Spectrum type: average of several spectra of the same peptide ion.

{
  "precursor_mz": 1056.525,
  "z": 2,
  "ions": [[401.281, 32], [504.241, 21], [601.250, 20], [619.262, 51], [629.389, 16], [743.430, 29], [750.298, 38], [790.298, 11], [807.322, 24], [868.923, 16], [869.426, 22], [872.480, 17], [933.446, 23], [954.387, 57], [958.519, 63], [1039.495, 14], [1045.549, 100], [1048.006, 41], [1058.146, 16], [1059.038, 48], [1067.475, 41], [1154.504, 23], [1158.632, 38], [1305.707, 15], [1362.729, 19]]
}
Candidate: VFEQDMGFLSSQNEVLLR, 99%
Modified residues: none; Chemical formula: C93H146N24O30S; Calculated monoisotopic mass: 2111.0357 Da; Share of listed intensity explained: 88%; Bonds covered: 12 of 17; Residues the ladder does not order: V1-F2, S11-Q12, E14-V15, L16-R18
Interpreted peaks: 1045.55 y9 | 958.52 y8 | 954.39 b8 | 619.26 b5 | 1067.48 b9 | 1048.01 precursor-NH3(2+) | 750.30 b6 | 1158.63 y10 | 401.28 y3 | 743.43 y6 | 807.32 b7 | 933.45 y16(2+) | 1154.50 b10 | 869.43 y15(2+) isotope | 504.24 b4 | 601.25 b5-H2O | 1362.73 y12 | 629.39 y5 | 868.92 y15(2+) | 1305.71 y11 | 790.30 b7-NH3

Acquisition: Taxon: Zea mays. Precursors were fragmented using CID.